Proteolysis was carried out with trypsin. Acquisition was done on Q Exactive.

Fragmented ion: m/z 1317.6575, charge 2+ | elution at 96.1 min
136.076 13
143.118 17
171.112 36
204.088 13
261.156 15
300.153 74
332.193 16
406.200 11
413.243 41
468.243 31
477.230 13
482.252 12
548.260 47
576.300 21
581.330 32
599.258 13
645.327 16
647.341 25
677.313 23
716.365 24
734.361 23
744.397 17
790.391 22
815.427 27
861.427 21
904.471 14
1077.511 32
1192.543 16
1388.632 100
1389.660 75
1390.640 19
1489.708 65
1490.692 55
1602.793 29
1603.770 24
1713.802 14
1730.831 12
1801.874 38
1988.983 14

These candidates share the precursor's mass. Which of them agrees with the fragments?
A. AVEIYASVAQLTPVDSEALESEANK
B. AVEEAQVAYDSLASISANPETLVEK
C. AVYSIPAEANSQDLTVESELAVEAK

Answer: A (AVEIYASVAQLTPVDSEALESEANK). Matches (b and y ions) = 20 for A, 2 for B and 1 for C.

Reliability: confident
Peak annotations: 1388.632 is y13; 300.153 is b3; 1489.708 is y14; 548.260 is y5; 413.243 is b4; 1801.874 is y17; 171.112 is b2; 1077.511 is y10; 1602.793 is y15; 815.427 is b8-18; 647.341 is b6; 716.365 is b7-18; 734.361 is b7; 677.313 is y6; 790.391 is y7; 861.427 is y8; 576.300 is b5; 143.118 is a2; 1192.543 is y11; 332.193 is y3; 261.156 is y2; 1713.802 is y16-17; 904.471 is b9; 136.076 is imm(Y); 477.230 is internal EIYA; 1730.831 is y16